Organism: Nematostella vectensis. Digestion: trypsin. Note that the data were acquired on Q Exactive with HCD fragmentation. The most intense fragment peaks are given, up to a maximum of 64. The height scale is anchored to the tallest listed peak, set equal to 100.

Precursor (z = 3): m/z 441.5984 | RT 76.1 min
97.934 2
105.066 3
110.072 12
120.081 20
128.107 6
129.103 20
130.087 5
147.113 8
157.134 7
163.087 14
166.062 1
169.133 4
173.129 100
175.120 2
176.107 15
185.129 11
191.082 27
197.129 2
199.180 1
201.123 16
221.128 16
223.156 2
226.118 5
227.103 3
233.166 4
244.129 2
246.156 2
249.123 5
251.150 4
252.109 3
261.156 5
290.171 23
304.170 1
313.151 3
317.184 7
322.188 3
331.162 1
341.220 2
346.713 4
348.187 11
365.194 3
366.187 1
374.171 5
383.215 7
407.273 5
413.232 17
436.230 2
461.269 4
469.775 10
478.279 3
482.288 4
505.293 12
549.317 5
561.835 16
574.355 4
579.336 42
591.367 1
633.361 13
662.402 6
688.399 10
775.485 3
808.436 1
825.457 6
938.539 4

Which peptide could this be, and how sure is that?
SIIALHNLISNK
Chance of being right: 0.99

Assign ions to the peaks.
a2 173.129 | y1-18 129.103 | y7^2 413.232 | b2 201.123 | y10^2 561.835 | y9^2 505.293 | Imm-H 110.072 | IA internal 185.129 | y3 348.187 | y8^2 469.775 | y6 688.399 | y1 147.113 | IA-28 internal 157.134 | y7 825.457 | y1-17 130.087 | y2 261.156 | LH internal 251.150 | y8 938.539 | y4 461.269 | y5 574.355 | LHN internal 365.194 | LHNL internal 478.279 | ALH internal 322.188 | HN internal 252.109 | LH-28 internal 223.156 | y2-17 244.129 | ALHN internal 436.230 | NLI internal 341.220 | y7-17 808.436 | y3-17 331.162

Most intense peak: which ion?
m/z 173.129 is identified as a2, representing the first 2 residues (SI), charge 1+, minus CO.

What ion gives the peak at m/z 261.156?
The signal at m/z 261.156 corresponds to y2, namely the last 2 residues (NK), charge 1+.